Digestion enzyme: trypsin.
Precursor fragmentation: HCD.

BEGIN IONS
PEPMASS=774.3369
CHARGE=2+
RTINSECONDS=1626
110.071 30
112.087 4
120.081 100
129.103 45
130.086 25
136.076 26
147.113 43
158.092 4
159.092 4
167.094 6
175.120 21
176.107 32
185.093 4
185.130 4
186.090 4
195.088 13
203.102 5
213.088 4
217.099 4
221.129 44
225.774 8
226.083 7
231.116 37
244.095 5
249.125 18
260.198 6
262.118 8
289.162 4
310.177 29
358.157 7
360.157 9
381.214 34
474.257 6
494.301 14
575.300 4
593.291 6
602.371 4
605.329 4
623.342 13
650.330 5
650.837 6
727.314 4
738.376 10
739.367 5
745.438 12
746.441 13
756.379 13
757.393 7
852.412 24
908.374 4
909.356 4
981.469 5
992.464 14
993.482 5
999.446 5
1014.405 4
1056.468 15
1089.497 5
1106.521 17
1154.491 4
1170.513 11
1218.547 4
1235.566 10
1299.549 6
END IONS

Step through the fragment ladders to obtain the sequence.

Taking the precursor at m/z 774.3369 with its charge of 2+, we get a neutral mass of 1546.659 Da.

From a start of water plus a proton (19.018), the y ions read from the C-terminal end:
y1 147.113: +128.095 = K
y2 310.177: +163.064 = Y
y3 381.214: +71.037 = A
y4 494.301: +113.087 = L/I
y5 623.342: +129.041 = E
y6 738.376: +115.034 = D
y7 852.412: +114.036 = N
y8 999.446: +147.034 = M(+15.99)
y9 1056.468: +57.022 = G
y10 1170.513: +114.045 = N
y11 1299.549: +129.036 = E
From the last y ion up to MH+: 248.12 = a gap (could be F + T, in either order)

From these steps alone: <248.12>ENGM(ox)NDELAYK. Read L as L or I.

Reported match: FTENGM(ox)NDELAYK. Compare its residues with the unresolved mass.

248.12: FT, 248.116 by calculation
Its calculated mass is 1546.661 Da, and the precursor gives 1546.659.

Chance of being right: 99%
Peak labels: 120.08 (imm F) | 129.10 (y1-H2O+) | 221.13 (a2+) | 147.11 (y1+) | 231.12 (b2-H2O+) | 381.21 (y3+) | 310.18 (y2+) | 136.08 (imm Y) | 130.09 (y1-NH3+) | 852.41 (y7+) | 249.13 (b2+) | 1106.52 (y10-CH4SO+) | 1056.47 (y9+) | 494.30 (y4+) | 623.34 (y5+) | 1170.51 (y10+) | 1235.57 (y11-CH4SO+) | 738.38 (y6+) | 360.16 (b3-H2O+) | 226.08 (EN-H2O internal) | 1299.55 (y11+) | 244.10 (EN internal) | 999.45 (y8+) | 605.33 (y5-H2O+) | 185.13 (LA internal)